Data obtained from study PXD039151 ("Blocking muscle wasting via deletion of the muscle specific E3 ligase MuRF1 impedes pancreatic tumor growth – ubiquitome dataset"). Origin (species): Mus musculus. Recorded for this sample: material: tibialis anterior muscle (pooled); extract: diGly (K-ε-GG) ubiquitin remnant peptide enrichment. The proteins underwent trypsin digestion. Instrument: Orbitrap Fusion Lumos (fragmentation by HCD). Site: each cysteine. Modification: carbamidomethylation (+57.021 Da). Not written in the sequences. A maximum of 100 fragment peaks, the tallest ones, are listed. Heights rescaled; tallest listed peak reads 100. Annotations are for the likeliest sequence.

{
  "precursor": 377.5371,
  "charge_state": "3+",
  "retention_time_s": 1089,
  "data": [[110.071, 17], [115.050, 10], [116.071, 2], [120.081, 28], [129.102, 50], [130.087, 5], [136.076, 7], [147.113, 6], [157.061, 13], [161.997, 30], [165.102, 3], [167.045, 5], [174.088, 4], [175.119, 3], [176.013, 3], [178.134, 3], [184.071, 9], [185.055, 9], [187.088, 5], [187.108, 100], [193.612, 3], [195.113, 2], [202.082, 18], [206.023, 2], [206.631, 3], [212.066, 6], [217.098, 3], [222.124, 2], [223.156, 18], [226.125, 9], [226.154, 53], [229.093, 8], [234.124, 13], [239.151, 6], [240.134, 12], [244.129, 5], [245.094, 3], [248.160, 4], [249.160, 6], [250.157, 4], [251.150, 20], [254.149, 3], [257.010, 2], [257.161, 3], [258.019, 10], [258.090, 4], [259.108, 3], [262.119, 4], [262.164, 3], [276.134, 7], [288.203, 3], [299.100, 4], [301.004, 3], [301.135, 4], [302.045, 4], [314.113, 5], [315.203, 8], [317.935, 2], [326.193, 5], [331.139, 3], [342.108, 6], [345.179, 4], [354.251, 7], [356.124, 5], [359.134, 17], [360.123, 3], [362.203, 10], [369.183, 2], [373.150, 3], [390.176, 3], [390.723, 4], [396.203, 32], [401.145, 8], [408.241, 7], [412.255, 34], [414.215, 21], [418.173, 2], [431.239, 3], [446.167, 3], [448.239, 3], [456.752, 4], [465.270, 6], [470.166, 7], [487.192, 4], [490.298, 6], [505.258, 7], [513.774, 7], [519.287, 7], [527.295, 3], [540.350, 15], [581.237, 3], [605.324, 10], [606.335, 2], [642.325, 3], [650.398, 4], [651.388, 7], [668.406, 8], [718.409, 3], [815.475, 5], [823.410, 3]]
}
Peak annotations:
187.108 y2 +PA
315.203 y3 +K
412.255 y4 +P
206.631 y4^2
540.350 y5 +K
668.406 y6 +Q
815.475 y7 +F
408.241 y7^2
202.082 b2 +SN
262.164 y5-17^2
651.388 y6-17
326.193 y6-17^2
456.752 y8-17^2
513.774 y9-17^2
184.071 b2-18
185.055 b2-17
299.100 b3-17
446.167 b4-17
174.088 a2
354.251 internal-KPK
390.176 internal-NFQ
120.081 F immonium
First choice: SNNFQKPKPA
Match confidence: 99%
Other possibilities: n/a
Formula: C50H79N15O15; Monoisotopic mass: 1129.5880 Da; Mass error: +1.3 ppm; Share of listed intensity explained: 33%; Cleavages seen: 7 of 9; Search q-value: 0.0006; Measured neutral mass: 1129.589 Da; Cleavage: one end was not made by the enzyme; Residues the ladder does not order: S1-N2, P9-A10